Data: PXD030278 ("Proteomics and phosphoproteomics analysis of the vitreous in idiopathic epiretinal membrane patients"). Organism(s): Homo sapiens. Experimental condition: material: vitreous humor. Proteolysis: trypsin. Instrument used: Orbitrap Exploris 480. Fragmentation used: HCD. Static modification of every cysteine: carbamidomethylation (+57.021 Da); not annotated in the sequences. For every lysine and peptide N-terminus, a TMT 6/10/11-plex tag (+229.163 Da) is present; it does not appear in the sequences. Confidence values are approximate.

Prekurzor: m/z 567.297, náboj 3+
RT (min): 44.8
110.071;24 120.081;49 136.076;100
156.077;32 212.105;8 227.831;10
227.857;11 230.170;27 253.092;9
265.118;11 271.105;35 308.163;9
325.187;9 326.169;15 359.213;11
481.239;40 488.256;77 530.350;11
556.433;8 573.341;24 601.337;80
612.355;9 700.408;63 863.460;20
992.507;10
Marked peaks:
y1 156.08
y2 271.11
y4 481.24
b1 359.21
b2 488.26
b3 601.34
b4 700.41
b5 863.46
b6 992.51
y2-H2O 253.09
a3 573.34
NP internal 212.11
LNP internal 325.19
PLD internal 326.17
Imm-H 110.07
Imm-Y 136.08
cleaved tag 230.17
Top hit: EELVYELNPLDH, confident, 99%
Mods: only the fixed ones; Molecular formula: C74[13C]4H119N16[15N]O25; Theoretical neutral mass: 1698.8668 Da; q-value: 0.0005; Measured neutral mass: 1698.869 Da